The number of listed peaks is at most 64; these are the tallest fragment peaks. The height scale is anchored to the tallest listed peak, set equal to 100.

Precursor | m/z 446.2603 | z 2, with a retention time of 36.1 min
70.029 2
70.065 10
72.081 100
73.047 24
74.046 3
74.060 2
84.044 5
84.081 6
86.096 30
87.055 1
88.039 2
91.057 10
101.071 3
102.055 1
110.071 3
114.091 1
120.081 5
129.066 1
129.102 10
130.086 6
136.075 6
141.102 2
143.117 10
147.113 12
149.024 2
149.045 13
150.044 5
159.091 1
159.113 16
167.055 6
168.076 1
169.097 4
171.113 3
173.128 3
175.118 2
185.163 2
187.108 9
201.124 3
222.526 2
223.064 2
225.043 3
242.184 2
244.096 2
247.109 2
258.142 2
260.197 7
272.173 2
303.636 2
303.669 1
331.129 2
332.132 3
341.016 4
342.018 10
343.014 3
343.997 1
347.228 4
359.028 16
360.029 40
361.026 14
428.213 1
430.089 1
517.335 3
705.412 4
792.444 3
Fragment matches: 147.113 = y1 +K; 260.197 = y2 +L; 347.228 = y3 +S; 517.335 = y5 +GL; 705.412 = y7 +ST; 792.444 = y8 +S; 187.108 = b2 +VS; 129.102 = y1-18; 130.086 = y1-17; 242.184 = y2-18; 169.097 = b2-18; 159.113 = a2; 143.117 = internal GL-28; 171.113 = internal GL; 173.128 = internal LS-28; 201.124 = internal LS; 72.081 = Imm-V; 74.060 = Imm-T; 84.081 = Imm-K-17; 86.096 = Imm-L/I
Rank 1: VSSTGLSLK
How sure: 99%
Modified residues: none; Formula: C38H70N10O14; Monoisotopic mass: 890.5073 Da; Precursor mass error: -1.4 ppm; Bond coverage: 6 of 8; Organism: Homo sapiens; Precursor neutral mass: 890.506 Da; Stretches of unproven order: S3-T4, G5-L6

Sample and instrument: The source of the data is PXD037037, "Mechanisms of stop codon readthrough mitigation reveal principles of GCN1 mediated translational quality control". The study's record names Caenorhabditis elegans and Homo sapiens. Proteolytic enzyme: trypsin. Fragmentation by HCD; spectra measured on Q Exactive HF.